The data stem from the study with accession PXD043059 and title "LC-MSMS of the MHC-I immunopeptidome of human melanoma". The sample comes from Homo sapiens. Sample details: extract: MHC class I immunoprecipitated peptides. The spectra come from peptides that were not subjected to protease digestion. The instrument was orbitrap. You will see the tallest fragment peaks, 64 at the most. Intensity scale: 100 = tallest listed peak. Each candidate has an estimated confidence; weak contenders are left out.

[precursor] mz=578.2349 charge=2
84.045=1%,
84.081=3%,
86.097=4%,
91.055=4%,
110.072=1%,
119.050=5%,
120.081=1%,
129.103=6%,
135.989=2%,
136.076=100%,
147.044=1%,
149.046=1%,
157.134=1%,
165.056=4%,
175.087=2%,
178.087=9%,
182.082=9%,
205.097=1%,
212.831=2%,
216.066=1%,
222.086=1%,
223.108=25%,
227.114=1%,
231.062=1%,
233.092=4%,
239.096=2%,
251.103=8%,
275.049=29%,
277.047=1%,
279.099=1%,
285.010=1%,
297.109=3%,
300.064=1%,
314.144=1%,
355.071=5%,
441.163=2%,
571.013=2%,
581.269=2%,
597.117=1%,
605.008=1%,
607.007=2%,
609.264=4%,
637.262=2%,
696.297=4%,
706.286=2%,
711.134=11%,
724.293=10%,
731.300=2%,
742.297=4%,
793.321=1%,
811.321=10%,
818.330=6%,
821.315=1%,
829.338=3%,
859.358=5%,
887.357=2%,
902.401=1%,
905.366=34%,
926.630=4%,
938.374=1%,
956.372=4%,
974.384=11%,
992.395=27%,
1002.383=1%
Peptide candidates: {"YSSSRYDDY": "99%"}
Modified residues: none | Formula: C50H66N12O20 | Monoisotopic mass: 1154.4516 Da | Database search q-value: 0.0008 | Source protein: Serine/arginine-rich splicing factor 10 (SRSF10, O75494) | Organism: Homo sapiens | Precursor neutral mass: 1154.455 Da | Order taken from the database: Y6-D7
Matched peaks: imm Y = 136.076; y1 = 182.082; a2 = 223.108; int. DD = 231.062; b2-H2O = 233.092; b2 = 251.103; y2-H2O = 279.099; y2 = 297.109; b5 = 581.269; y5 = 731.300; y6 = 818.330; b7 = 859.358; y7-H2O = 887.357; y7 = 905.366; b8-H2O = 956.372; b8 = 974.384; y8 = 992.395